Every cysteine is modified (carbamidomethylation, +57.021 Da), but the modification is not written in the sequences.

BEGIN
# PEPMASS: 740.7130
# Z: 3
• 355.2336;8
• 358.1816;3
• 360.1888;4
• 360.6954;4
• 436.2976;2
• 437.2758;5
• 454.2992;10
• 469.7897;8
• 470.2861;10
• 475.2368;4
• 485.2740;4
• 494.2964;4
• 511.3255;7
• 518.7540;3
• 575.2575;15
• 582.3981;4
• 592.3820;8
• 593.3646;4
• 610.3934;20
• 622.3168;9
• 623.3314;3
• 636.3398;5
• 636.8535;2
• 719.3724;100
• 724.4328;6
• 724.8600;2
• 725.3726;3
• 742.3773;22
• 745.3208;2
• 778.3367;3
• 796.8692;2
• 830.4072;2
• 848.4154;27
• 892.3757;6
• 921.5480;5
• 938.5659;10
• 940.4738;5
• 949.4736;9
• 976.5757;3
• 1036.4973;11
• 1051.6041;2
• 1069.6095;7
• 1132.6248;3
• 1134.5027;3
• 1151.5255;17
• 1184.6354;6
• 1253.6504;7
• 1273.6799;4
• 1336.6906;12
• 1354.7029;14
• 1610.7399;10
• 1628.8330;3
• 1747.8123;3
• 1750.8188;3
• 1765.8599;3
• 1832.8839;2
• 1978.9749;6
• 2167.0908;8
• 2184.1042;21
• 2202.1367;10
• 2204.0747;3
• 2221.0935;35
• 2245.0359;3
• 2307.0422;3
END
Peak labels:
| m/z | ion |
|---|---|
| 355.2336 | b3 |
| 360.1888 | y6²⁺ |
| 436.2976 | b4-H2O |
| 437.2758 | b4-NH3 |
| 454.2992 | b4 |
| 469.7897 | b8²⁺ |
| 475.2368 | y8²⁺ |
| 485.2740 | internal GVNK(hib) |
| 494.2964 | b5-NH3 |
| 511.3255 | b5 |
| 518.7540 | y9²⁺ |
| 582.3981 | a6 |
| 592.3820 | b6-H2O |
| 593.3646 | b6-NH3 |
| 610.3934 | b6 |
| 622.3168 | y5 |
| 636.3398 | b11²⁺ |
| 719.3724 | y6 |
| 724.4328 | b7 |
| 742.3773 | b13-H2O²⁺ |
| 796.8692 | y13-H2O²⁺ |
| 830.4072 | y7-H2O |
| 848.4154 | y7 |
| 921.5480 | b8-NH3 |
| 938.5659 | b8 |
| 949.4736 | y8 |
| 1036.4973 | y9 |
| 1051.6041 | b9-H2O |
| 1069.6095 | b9 |
| 1134.5027 | y10-NH3 |
| 1151.5255 | y10 |
| 1184.6354 | b10 |
| 1253.6504 | b11-H2O |
| 1354.7029 | b12-H2O |
| 1610.7399 | y13 |
| 1978.9749 | y17 |
Sequence: QLIVGVNK(hib)MDSTEPPYSQK, 0.90
PTMs: hydroxyisobutyrylation on K8 | Elemental formula: C97H158N24O33S | Calculated mass: 2219.1144 Da | Precursor error: +1.3 ppm | Intensity explained: 68% | Backbone bonds with an ion: 13 of 18 | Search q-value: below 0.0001 | Protein's organism: Mus musculus | Measured neutral mass: 2219.117 Da

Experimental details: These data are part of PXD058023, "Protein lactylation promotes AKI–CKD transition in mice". Species of origin: Mus musculus. Conditions of this sample: material: kidney. The digest was prepared with trypsin. Run on timsTOF Pro. These are deconvoluted peaks, so an ion of higher charge, the precursor included, can appear at its 1+ m/z.